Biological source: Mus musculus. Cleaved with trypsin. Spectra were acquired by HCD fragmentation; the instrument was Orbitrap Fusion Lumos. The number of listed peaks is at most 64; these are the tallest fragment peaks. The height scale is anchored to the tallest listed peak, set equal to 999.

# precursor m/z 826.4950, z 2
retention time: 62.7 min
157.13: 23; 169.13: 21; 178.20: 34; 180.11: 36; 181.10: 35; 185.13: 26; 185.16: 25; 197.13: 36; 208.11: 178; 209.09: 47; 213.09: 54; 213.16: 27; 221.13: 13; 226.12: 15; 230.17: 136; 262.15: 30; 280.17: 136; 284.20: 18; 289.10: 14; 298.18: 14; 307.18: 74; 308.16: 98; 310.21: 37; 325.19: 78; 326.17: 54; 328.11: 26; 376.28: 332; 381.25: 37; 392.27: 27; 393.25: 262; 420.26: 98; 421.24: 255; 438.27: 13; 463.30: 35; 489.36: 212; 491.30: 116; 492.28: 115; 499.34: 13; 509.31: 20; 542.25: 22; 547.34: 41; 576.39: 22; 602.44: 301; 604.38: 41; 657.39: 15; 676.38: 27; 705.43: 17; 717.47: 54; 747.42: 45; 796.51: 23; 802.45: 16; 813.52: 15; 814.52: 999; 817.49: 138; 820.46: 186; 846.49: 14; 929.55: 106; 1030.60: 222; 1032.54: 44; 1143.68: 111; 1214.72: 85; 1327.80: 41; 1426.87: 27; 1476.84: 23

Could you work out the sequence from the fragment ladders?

Precursor at m/z 826.4950 and 2+, hence neutral mass 1650.975 Da.

Stepping through the y ions from the C-terminus, beginning from water plus a proton (19.018):
y1 376.28: +357.26 = K(+229.16)
y2 489.36: +113.08 = L/I
y3 602.44: +113.08 = L/I
y4 717.47: +115.03 = D
y5 814.52: +97.05 = P
y6 929.55: +115.03 = D
y7 1030.60: +101.05 = T
y8 1143.68: +113.08 = L/I
y9 1214.72: +71.04 = A
y10 1327.80: +113.08 = L/I
y11 1426.87: +99.07 = V
Gap between the last y ion and the whole peptide (MH+): 225.11 = a gap that may be P + Q (this step gives no order)

Take a proton (1.007) as the start and read the b series from the N-terminus:
b2 226.12: +225.11 = a gap that may be P + Q (this step gives no order)
b3 325.19: +99.07 = V
b4 438.27: +113.08 = L/I
b5 509.31: +71.04 = A

The steps fix <gap 225.11>VLALTDPDLLK[TMT6plex], where a mass stands for residues that they leave open. Any L could be I.

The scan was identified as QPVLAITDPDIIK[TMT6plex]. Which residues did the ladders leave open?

The gap of 225.11 is QP, calculated 225.111.
The whole peptide comes to 1650.976 Da, against 1650.975 measured.

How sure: very strong
Interpreted peaks:
y1+: 376.28
y2+: 489.36
y3+: 602.44
y4+: 717.47
y5+: 814.52
y6+: 929.55
y7+: 1030.60
y8+: 1143.68
y9+: 1214.72
y10+: 1327.80
y11+: 1426.87
b2+: 226.12
b3+: 325.19
b4+: 438.27
b5+: 509.31
y5-H2O+: 796.51
b2-H2O+: 208.11
b2-NH3+: 209.09
b3-H2O+: 307.18
b3-NH3+: 308.16
b4-H2O+: 420.26
b4-NH3+: 421.24
b5-H2O+: 491.30
b5-NH3+: 492.28
b6-H2O+: 604.38
b7-H2O+: 705.43
b8-H2O+: 820.46
b10-H2O+: 1032.54
precursor-H2O++: 817.49
int(LA-CO): 157.13
int(PV-CO): 169.13
int(LA): 185.13
int(VL-CO): 185.16
int(PV): 197.13
int(DP): 213.09
int(VL): 213.16
int(VLA): 284.20
int(PVL): 310.21
int(PDI): 326.17
int(DPD): 328.11
int(PVLA): 381.25
cleaved tag: 230.17